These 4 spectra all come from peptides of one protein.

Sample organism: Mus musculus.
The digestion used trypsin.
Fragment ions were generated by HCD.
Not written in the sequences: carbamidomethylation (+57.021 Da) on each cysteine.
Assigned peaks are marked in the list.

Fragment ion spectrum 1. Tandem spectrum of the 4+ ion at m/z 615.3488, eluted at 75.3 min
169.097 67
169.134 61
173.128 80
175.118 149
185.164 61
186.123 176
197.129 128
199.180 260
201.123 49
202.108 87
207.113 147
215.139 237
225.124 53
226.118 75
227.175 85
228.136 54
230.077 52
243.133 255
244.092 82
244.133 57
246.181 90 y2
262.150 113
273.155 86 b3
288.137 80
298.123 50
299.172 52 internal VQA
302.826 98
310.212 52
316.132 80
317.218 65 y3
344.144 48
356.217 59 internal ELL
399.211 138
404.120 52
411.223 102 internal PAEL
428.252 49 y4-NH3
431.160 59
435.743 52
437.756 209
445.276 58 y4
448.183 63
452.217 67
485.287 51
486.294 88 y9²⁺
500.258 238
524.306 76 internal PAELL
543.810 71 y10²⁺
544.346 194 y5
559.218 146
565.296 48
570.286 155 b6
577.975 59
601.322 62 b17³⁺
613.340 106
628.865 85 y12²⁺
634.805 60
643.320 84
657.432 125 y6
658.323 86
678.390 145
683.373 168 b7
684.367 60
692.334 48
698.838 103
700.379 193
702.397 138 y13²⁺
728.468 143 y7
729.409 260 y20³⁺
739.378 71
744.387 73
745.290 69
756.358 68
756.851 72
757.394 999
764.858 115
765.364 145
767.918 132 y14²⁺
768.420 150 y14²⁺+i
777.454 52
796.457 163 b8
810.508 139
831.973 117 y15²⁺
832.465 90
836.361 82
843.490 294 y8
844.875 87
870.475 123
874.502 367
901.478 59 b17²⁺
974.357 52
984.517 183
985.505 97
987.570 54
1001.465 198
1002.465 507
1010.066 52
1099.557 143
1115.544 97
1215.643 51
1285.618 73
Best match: SGKPAELLKMFGIDKDAIVQAVK
Probability correct: 99%
Competing matches: -

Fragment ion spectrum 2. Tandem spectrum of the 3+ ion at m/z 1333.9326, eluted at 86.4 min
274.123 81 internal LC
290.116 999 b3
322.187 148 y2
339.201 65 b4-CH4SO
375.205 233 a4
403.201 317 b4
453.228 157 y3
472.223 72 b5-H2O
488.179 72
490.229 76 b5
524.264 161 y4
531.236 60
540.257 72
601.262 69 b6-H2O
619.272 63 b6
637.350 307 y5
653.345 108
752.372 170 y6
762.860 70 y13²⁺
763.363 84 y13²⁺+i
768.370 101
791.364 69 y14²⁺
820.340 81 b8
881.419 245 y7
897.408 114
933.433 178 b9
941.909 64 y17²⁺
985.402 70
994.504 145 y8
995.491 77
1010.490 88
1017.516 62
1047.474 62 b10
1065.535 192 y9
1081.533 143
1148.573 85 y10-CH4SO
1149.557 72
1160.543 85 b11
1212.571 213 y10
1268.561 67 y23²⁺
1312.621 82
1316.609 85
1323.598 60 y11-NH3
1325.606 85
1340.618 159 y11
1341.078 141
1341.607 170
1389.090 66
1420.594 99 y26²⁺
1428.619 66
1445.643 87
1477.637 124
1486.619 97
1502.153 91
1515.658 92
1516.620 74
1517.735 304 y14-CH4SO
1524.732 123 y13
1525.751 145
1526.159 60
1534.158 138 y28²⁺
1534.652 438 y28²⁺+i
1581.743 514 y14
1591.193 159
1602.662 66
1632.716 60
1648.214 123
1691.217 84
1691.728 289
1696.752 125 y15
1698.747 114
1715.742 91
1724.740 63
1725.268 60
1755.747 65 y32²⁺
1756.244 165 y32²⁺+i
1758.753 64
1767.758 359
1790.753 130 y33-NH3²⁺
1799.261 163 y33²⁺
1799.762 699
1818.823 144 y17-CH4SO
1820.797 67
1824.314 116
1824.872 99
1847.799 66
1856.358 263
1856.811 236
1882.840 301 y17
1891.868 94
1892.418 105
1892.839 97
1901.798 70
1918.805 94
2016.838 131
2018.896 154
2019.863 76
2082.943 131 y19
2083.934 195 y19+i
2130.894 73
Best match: M[+15.9949]AAISESNINLCGSHCGVSIGEDGPSQM[+15.9949]ALEDLAMFR
Probability correct: 98%
Competing matches: -

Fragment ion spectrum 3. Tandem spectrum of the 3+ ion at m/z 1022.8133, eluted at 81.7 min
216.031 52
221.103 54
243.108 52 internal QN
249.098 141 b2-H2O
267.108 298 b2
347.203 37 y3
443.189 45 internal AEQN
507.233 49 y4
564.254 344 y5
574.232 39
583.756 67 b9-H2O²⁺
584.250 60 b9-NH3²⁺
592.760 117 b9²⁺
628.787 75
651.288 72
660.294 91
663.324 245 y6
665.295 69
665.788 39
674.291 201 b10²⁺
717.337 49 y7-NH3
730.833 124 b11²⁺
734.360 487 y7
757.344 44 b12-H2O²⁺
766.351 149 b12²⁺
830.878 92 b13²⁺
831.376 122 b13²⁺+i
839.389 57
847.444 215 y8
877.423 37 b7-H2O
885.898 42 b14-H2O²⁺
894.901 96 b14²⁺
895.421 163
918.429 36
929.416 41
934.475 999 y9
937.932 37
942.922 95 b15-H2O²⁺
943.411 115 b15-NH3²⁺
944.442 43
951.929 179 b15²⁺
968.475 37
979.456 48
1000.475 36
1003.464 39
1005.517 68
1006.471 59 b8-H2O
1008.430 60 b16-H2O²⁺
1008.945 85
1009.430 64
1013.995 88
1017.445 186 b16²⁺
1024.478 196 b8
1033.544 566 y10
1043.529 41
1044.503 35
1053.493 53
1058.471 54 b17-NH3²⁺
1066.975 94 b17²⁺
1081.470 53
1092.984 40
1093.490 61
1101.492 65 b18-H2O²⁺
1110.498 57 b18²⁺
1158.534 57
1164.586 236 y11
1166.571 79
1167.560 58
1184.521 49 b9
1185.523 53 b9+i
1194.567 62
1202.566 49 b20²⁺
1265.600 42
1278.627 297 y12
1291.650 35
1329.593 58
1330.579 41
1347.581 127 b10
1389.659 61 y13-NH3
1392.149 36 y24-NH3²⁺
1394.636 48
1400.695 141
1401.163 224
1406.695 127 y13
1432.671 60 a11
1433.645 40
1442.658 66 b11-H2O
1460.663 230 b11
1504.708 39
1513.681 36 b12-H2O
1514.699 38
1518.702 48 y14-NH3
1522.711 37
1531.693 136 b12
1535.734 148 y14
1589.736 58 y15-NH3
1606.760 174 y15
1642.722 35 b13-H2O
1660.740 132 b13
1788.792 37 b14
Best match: EHPDRFIECYIAEQNMVSIAVGCATR
Probability correct: 99%
Competing matches: -

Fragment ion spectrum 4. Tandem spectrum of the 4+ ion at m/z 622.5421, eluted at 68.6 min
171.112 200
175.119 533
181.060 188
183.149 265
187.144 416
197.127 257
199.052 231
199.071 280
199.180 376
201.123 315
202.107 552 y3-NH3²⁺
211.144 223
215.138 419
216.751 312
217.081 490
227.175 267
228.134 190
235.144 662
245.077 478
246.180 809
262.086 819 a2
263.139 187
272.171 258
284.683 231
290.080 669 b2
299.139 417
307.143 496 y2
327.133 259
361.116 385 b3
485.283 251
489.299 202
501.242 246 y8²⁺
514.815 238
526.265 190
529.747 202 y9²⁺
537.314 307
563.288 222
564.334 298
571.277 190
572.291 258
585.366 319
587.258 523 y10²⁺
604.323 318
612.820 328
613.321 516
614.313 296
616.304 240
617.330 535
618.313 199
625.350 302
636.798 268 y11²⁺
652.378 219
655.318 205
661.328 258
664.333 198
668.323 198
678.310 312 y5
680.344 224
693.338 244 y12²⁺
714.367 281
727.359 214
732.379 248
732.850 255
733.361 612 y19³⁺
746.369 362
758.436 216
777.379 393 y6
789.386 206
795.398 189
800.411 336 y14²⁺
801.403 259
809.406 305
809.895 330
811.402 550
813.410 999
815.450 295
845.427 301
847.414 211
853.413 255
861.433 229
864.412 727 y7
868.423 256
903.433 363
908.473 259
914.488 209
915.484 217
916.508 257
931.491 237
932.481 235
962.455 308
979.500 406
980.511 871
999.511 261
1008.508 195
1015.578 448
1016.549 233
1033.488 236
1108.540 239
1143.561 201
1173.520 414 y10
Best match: CEAFGWHTIIVDGHSVEELCK
Probability correct: 99%
Competing matches: -

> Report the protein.
Transketolase (Tkt, P40142).

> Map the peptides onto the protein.
CEAFGWHTIIVDGHSVEELCK (206-226), EHPDRFIECYIAEQNMVSIAVGCATR (354-379), MAAISESNINLCGSHCGVSIGEDGPSQMALEDLAMFR (402-438), SGKPAELLKMFGIDKDAIVQAVK (595-617).

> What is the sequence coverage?
Coverage = 107/623 residues = 17%.